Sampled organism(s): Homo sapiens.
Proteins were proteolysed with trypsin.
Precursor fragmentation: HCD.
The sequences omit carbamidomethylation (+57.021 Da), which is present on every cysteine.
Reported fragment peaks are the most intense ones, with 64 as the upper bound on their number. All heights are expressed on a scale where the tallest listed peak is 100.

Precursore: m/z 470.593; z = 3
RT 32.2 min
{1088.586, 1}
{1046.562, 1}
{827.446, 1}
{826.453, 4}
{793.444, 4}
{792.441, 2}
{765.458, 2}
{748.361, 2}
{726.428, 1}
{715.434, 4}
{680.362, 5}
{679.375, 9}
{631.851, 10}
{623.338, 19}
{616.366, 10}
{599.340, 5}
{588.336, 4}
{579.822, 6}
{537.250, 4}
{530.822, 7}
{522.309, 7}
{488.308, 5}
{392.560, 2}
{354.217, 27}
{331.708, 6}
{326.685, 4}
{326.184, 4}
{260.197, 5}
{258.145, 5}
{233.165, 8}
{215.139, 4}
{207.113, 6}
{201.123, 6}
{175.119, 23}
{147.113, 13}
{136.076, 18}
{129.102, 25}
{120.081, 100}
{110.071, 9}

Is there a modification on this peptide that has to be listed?
No reportable modification.

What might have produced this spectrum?
FSDLRELFARR (confident)

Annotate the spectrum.
imm F: 120.081
y1+: 175.119
a2+: 207.113
y5++: 331.708
y8+++: 354.217
y9+++: 392.560
y8-NH3++: 522.309
y8++: 530.822
y9-NH3++: 579.822
y9++: 588.336
y10-NH3++: 623.338
y10++: 631.851
b6+: 748.361